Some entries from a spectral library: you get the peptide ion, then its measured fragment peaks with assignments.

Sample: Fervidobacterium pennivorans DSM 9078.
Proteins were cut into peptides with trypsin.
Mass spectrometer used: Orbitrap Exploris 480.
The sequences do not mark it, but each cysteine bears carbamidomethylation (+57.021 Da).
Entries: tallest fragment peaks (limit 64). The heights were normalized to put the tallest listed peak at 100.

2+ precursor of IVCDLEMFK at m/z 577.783
185.16:100 a2;729.39:45;761.39:42;147.11:36 y1;129.10:33 y1-H2O;213.16:23 b2;918.43:23;1145.56:23;
246.18:19;130.09:19 y1-NH3;1031.52:18;1081.56:15;226.55:15;785.93:15;136.08:14;805.35:12;
942.40:12 y7;120.08:11 immonium F;817.93:11;573.29:10;967.52:9;854.44:9;491.26:8;756.42:8;
516.26:8;228.13:8;377.22:8;1184.60:7;459.72:6;1041.49:5;717.88:5;604.35:5;
229.12:5;541.29:5;300.15:5;741.34:5;685.87:4;643.34:4;186.12:4;558.33:4;
782.38:4 y6;926.52:4;201.12:4;1144.61:4;734.39:4;246.09:4;638.80:4;766.38:4;
133.04:4 immonium C(cam);175.12:4;173.13:4;717.44:3;143.12:3;629.82:3;199.18:3;1194.64:3;
1003.53:3;720.88:3;157.13:3;215.14:3;518.19:3 int CDLE;294.18:3 y2;187.14:3;855.47:3
Confidence: secure

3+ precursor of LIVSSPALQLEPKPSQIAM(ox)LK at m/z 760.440
199.18:100 a2;227.18:66 b2;136.08:50;1025.59:40;1128.64:33 y10;364.17:23;890.51:22 y16++;1340.71:22;
129.10:20 y1-H2O;1027.07:19 y19++;120.08:18;1064.64:18 y10-CH4SO;977.54:17 y18++;456.32:14;903.50:14 y8;1112.62:13;
858.51:13 y16-CH4SO++;147.11:13 y1;513.30:12;410.24:11 int PALQ;995.07:10 y19-CH4SO++;1257.69:10 y11;479.19:10;233.16:10;
226.54:10;169.10:10 int PA;652.37:9 int PALQLE;1370.77:9 y12;945.54:8 y18-CH4SO++;256.13:8 int SPA;934.02:8 y17++;316.13:8;
806.46:8 y14++;714.40:7;827.49:7;1306.76:7 y12-CH4SO;928.54:7 b18-NH3++;185.16:6;326.24:6 b3;282.18:6 int PAL;
187.14:6;1073.45:6;130.09:6 y1-NH3;1193.69:5 y11-CH4SO;839.50:5 y8-CH4SO;935.47:5;902.54:5;343.16:5 int SSPA;
901.40:5;392.16:5;246.18:5;1220.51:5;242.15:5 int LQ;226.15:5 int PK;523.33:5 int PALQL;201.12:5;
1048.52:4;947.43:4;187.11:4 int VS;925.50:4 y17-NH3++;1307.75:4;407.23:4 y3;902.02:4 y17-CH4SO++;173.13:4
Confidence: secure

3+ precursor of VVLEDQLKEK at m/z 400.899
129.10:100 y1-H2O;171.15:97 a2;120.08:92;136.08:72;215.14:63;175.12:55;226.54:53;889.46:47 y7;
760.42:42 y6;185.16:37;510.77:34;635.33:30;147.11:28 y1;462.23:27;251.10:27;143.12:26;
221.13:24;199.14:23 b2;243.13:21;373.24:20;197.13:19;130.09:18 y1-NH3;634.33:17;501.78:17 y8++;
404.25:16 y3;383.22:16;158.09:16;396.23:16;543.27:15;244.09:14;173.09:14;174.06:14;
186.12:14;213.16:13;436.73:12 y7-H2O++ isotope;436.23:12 y7-H2O++;551.32:12 y9++;510.27:12;418.99:10;226.57:10;
871.46:10 y7-H2O;557.39:10;542.77:10;373.13:9 int EDQ;326.17:9;201.12:9;477.76:9;146.06:9;
329.19:9;357.17:8;652.31:8;244.15:8;171.11:8;276.16:8 y2;314.70:8;811.43:8;
333.19:7;517.33:7 y4;199.18:7;173.13:7;120.09:7;165.10:7;141.07:7;169.13:7
Confidence: secure

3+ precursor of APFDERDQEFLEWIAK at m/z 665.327
159.09:100 immonium W;120.08:88 immonium F;913.44:85 y14++;218.15:76 y2;147.08:71;141.10:70 a2;226.54:56;839.91:48 y13++;
246.15:46;147.11:46 y1;129.10:44 y1-H2O;169.10:44 b2;782.89:41 y12++ isotope;217.13:39 int PF-CO;641.65:36 y15+++;782.40:35 y12++;
130.05:32;1309.57:32;711.40:32;1406.63:25;130.09:25 y1-NH3;703.81:25;130.07:23;517.31:22 y4;
201.12:21 y2-NH3;962.47:18 y15++ isotope;971.52:18;582.75:18;646.36:17 y5;200.14:16 y2-H2O;823.40:16;331.23:15 y3;
906.52:15 y7;1105.61:14;577.30:14;759.43:14;365.20:14;693.39:14;509.22:13;961.97:13 y15++;
136.08:13;920.38:13;1495.65:12;261.12:12;1162.50:12;229.12:11;609.31:11;245.13:11 int PF;
594.32:11;1006.54:11;252.11:10;226.58:10;1017.43:10;374.21:10;953.51:9;1047.48:9;
893.45:9;694.38:9;183.15:9;1348.58:9;233.13:9;568.76:9;1608.73:8;360.16:8 int PFD
Confidence: secure

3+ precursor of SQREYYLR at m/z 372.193
276.10:100;136.08:21 immonium Y;179.05:15;175.12:12 y1;129.05:10;129.10:8;288.20:8 y2;195.11:8;
531.27:7;505.76:7 y7-NH3++;451.27:7 y3;226.56:7;356.07:6;126.05:6;147.11:6;450.24:5 y6++;
147.07:5;286.01:4;404.72:4;285.01:4;357.07:4;514.27:4 y7++;314.66:3;133.04:3;
120.08:3;183.15:3;355.07:2;167.12:2;130.09:2;318.66:2;614.32:2 y4;291.65:2;
501.24:2 b4;287.01:2;158.09:2 y1-NH3;515.33:2;260.20:2;505.26:2 y7-H2O++;533.26:2;199.18:2;
270.15:2;213.12:2;162.02:2;476.24:1;496.75:1;203.10:1;279.13:1;310.66:1;
664.30:1 b5;232.14:1;268.14:1;632.31:1;271.18:1 y2-NH3;628.31:1;231.10:1;193.10:1;
743.38:1 y5;249.16:1;226.53:1;197.13:1
Confidence: secure